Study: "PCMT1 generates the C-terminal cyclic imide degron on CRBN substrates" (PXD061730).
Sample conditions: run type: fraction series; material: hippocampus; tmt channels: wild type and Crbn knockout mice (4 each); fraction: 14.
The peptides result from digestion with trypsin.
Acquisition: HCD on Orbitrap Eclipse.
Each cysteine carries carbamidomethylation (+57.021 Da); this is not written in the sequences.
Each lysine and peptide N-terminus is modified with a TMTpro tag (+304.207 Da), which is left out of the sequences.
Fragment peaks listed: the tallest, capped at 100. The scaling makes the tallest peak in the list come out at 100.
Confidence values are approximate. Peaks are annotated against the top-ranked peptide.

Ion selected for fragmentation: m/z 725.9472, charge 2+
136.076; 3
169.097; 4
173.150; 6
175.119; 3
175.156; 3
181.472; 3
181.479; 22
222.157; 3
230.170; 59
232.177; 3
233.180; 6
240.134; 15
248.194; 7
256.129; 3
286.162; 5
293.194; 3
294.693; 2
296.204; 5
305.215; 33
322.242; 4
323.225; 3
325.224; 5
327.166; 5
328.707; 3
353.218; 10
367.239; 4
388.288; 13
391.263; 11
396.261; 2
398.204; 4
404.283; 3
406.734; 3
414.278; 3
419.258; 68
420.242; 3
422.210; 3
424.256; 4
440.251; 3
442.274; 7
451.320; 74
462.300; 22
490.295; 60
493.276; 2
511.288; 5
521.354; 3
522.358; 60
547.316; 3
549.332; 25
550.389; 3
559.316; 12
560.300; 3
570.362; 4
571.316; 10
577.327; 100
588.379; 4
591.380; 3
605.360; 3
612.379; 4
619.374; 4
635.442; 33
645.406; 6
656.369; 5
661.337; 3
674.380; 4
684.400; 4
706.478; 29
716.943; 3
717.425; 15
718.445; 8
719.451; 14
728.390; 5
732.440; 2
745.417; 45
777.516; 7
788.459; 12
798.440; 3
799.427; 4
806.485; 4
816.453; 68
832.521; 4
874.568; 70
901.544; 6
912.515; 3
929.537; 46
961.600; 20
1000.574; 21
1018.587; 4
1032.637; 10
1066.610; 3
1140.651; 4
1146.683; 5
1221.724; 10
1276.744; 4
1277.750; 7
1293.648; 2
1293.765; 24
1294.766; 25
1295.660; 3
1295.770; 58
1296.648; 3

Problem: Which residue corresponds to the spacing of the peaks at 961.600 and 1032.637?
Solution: The gap equals 71.037 and corresponds to alanine (A), which has a residue mass of 71.037.

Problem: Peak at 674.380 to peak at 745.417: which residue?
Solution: Spacing 71.037 -> alanine (A), residue mass 71.037.

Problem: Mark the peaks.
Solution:
int PA 169.097
int PAA 240.134
int ASP 256.129
tag ion 305.215
int ASPA 327.166
int PAAL 353.218
a1 391.263
b1 419.258
int PAALA 424.256
y1 451.320
a2 462.300
b2 490.295
y2 522.358
a3 549.332
b3-H2O 559.316
b3-NH3 560.300
b3 577.327
y3 635.442
b4-H2O 656.369
b4 674.380
y4 706.478
prec-H2O++ 716.943
a5 717.425
b5-NH3 728.390
b5 745.417
y5 777.516
a6 788.459
b6-H2O 798.440
b6-NH3 799.427
b6 816.453
y6 874.568
a7 901.544
b7-NH3 912.515
b7 929.537
y7 961.600
b8 1000.574
y8 1032.637

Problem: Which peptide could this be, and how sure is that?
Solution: NASPAALAK (0.99)

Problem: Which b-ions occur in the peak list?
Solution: b1, b2, b3, b4, b5, b6, b7 and b8.

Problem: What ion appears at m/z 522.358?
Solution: Identity of m/z 522.358: y2 - the last 2 residues (AK), charge 1+.

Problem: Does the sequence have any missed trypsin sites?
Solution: No.

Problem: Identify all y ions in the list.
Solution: y1, y2, y3, y4, y5, y6, y7 and y8.